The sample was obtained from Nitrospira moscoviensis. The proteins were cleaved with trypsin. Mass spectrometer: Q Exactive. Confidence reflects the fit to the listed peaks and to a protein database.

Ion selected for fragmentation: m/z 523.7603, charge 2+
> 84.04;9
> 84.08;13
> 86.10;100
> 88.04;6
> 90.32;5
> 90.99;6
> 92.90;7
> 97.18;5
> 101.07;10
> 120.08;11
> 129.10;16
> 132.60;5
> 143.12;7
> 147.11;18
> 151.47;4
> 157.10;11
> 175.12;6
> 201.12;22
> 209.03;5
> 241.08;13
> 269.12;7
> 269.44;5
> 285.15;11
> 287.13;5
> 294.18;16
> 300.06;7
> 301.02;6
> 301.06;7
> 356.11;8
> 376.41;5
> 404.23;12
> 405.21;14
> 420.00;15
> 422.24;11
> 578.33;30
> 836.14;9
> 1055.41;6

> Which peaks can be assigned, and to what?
[(147.11, "y1 +K"), (294.18, "y2 +F"), (422.24, "y3 +Q"), (578.33, "y5 +GV"), (241.08, "b2 +(-17.03)-QE"), (356.11, "b3 +D"), (129.10, "y1-H2O"), (404.23, "y3-H2O"), (405.21, "y3-NH3"), (84.04, "a1"), (157.10, "GV internal"), (285.15, "GVQ internal"), (84.08, "imm K-NH3"), (86.10, "imm L/I"), (88.04, "imm D"), (101.07, "imm Q"), (120.08, "imm F")]

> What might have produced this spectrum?
(-17.03)-QEDIGVQFK, very strong, 99%

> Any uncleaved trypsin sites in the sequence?
No missed cleavages.

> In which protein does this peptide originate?
Putative Quinol-cytochrome c reductase, FeS subunit, modulated with PRC-barrel (Modular protein) (NITMOv2_0734, A0A0K2G8A8), residues 166 to 174.